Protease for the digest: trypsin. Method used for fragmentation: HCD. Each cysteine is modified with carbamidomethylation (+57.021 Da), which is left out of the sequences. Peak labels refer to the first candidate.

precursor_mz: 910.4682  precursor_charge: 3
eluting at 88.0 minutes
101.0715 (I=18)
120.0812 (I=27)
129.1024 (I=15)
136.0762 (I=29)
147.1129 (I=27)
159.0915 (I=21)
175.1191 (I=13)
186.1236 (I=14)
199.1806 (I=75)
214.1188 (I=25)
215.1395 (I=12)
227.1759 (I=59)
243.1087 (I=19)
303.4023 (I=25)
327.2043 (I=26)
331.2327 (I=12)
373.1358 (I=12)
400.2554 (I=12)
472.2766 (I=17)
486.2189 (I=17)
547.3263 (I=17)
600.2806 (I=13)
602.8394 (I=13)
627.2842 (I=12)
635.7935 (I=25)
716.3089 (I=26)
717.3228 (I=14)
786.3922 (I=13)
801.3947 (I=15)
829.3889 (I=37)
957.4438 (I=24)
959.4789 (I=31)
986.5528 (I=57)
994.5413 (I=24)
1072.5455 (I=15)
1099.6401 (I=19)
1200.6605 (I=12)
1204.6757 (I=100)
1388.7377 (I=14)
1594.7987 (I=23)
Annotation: y1 147.1129; y3 331.2327; y10 986.5528; y11 1099.6401; y12 1200.6605; y14 1388.7377; b6 716.3089; b7 829.3889; b8 957.4438; b10 2+ 600.2806; b11 2+ 635.7935; y1-H2O 129.1024; y21-NH3 2+ 1072.5455; b11-NH3 2+ 627.2842; a7 801.3947; ALAA internal 327.2043; imm. Q 101.0715
Match: REDAPM(ox)IQNQAASTTLGDIDALAALK (prob. 90%)
Chemical formula: C114H193N33O42S
Calculated mass: 2728.3702 Da
Precursor error: +4.6 ppm
Share of listed intensity explained: 38%
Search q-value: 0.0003
Neutral mass: 2728.383 Da